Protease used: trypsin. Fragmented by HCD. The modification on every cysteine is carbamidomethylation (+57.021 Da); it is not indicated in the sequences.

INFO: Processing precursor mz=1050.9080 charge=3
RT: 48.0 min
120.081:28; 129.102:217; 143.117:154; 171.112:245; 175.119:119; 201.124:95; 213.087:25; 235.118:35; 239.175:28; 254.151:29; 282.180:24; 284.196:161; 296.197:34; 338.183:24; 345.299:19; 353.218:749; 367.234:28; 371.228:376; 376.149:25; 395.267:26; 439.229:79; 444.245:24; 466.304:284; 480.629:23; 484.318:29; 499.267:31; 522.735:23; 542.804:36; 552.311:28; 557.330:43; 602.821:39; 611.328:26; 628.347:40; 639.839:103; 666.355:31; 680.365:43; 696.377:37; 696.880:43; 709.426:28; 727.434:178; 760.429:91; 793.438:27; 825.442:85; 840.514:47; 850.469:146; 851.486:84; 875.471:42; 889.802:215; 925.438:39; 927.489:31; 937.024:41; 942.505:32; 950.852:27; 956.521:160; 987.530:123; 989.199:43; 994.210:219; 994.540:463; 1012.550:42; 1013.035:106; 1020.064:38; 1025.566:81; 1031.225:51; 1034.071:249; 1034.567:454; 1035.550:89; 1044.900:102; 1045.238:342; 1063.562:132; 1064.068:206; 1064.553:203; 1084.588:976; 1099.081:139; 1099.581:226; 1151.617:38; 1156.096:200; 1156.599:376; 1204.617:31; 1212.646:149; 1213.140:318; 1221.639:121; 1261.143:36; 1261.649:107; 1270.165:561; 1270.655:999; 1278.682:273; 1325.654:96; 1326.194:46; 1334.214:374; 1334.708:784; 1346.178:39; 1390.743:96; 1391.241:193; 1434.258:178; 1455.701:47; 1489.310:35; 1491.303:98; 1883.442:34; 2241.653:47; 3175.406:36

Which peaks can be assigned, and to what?
- 175.119: y1+
- 338.183: y2+
- 439.229: y3+
- 552.311: y4+
- 680.365: y5+
- 850.469: y7+
- 987.530: y8+
- 1084.588: y9+
- 542.804: y9++
- 1221.639: y10+
- 611.328: y10++
- 1278.682: y11+
- 639.839: y11++
- 696.377: y12++
- 760.429: y13++
- 875.471: y15++
- 1013.035: y17++
- 1063.562: y18++
- 1099.081: y19++
- 1156.096: y20++
- 1212.646: y21++
- 1270.165: y22++
- 1334.214: y23++
- 1390.743: y24++
- 1434.258: y25++
- 171.112: b2+
- 284.196: b3+
- 371.228: b4+
- 484.318: b5+
- 727.434: b7+
- 840.514: b8+
- 937.024: b17++
- 1034.071: b19++
- 1204.617: y10-NH3+
- 602.821: y10-NH3++
- 1261.649: y11-NH3+
- 1261.143: y22-H2O++
- 353.218: b4-H2O+
- 466.304: b5-H2O+
- 709.426: b7-H2O+
- 628.347: b12-H2O++
- 956.521: b18-H2O++
- 1025.566: b19-NH3++
- 143.117: a2+
- 1044.900: prec-H2O+++
- 1045.238: prec-NH3+++
- 201.124: int. IS
- 235.118: int. HP
- 444.245: int. SIKD
- 120.081: imm. F
- 696.880: y12++ 13C
- 1034.567: b19++ 13C
- 1064.068: y18++ 13C
- 1099.581: y19++ 13C
- 1156.599: y20++ 13C
- 1213.140: y21++ 13C
- 1334.708: y23++ 13C
- 1391.241: y24++ 13C

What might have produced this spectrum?
  AVISIKDLNATFQTEKIGHPHGLQITYR, 99%

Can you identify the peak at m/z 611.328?
At m/z 611.328 the ion is y10++, which denotes the last 10 residues (HPHGLQITYR), charge 2+.

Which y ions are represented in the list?
y1, y2, y3, y4, y5, y7, y8, y9, y10, y11, y12, y13, y15, y17, y18, y19, y20, y21, y22, y23, y24 and y25.

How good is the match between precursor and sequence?
The error is +1.1 ppm relative to the theoretical m/z of 1050.9068.

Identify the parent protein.
Arf-GAP with dual PH domain-containing protein 2 (ADAP2, Q9NPF8), residues 176 to 203.